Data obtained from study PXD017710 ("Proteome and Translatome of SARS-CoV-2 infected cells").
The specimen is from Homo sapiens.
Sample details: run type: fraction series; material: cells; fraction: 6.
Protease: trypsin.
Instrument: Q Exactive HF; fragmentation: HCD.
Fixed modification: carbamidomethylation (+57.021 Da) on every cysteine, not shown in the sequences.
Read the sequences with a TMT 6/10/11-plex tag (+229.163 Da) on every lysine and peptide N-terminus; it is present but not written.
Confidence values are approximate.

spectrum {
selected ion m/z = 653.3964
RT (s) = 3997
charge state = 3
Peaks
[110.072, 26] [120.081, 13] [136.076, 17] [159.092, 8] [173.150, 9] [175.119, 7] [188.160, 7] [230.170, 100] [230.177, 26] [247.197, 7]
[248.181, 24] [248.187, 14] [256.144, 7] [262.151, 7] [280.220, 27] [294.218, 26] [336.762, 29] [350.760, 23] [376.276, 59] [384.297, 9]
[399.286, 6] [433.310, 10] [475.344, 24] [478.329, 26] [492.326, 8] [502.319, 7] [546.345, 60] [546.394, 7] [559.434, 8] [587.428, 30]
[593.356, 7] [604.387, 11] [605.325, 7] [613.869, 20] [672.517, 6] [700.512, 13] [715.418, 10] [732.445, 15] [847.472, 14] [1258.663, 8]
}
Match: KLPWQDQEVK
Confidence in the match: 99%
Formula: C82[13C]12H151N18[15N]3O23
Calculated mass: 1957.1605 Da
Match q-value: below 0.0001
Protein: Regulator of nonsense transcripts 2 (UPF2, Q9HAU5)
Protein's organism: Homo sapiens
Measured neutral mass: 1957.167 Da
Peak assignments:
mz,ion
159.092,Imm-W
230.170,intact tag
294.218,b1^2
350.760,b2^2
376.276,y1
399.286,b3^2
475.344,y2
492.326,b4^2
559.434,a1
587.428,b1
604.387,y3
613.869,b6^2
672.517,a2
700.512,b2
715.418,y4-NH3
732.445,y4
847.472,y5
1258.663,y8